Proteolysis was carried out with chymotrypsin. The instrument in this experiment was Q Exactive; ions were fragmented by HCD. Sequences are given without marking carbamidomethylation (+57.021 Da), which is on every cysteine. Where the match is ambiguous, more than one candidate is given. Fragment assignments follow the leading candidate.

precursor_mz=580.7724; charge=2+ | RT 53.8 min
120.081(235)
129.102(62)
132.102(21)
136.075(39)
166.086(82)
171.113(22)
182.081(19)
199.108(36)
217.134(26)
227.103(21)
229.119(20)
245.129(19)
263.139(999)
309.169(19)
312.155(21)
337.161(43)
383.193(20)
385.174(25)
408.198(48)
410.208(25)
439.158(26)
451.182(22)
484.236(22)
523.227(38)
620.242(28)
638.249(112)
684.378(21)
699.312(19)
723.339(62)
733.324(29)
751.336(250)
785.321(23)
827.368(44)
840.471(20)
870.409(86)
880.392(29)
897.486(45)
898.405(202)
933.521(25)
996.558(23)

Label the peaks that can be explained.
{"y_1": 166.09, "y_2": 263.14, "y_3": 410.21, "b_4": 337.16, "b_5": 408.20, "b_6": 523.23, "b_7": 638.25, "b_8": 751.34, "b_9": 898.41, "y_2-H2O": 245.13, "b_7-H2O": 620.24, "b_8-H2O": 733.32, "b_9-H2O": 880.39, "a_4": 309.17, "a_8": 723.34, "a_9": 870.41, "DL internal": 229.12, "HADD internal": 439.16, "imm(F)": 120.08}

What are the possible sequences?
GAAHADDLFPF, almost certain, 99%

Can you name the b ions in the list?
b4, b5, b6, b7, b8 and b9.

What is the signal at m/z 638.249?
m/z 638.249 is b_7: the first 7 residues (GAAHADD), charge 1+.

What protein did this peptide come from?
ATP-dependent RNA helicase SUPV3L1, mitochondrial (SUPV3L1, Q8IYB8), residues 151 to 161.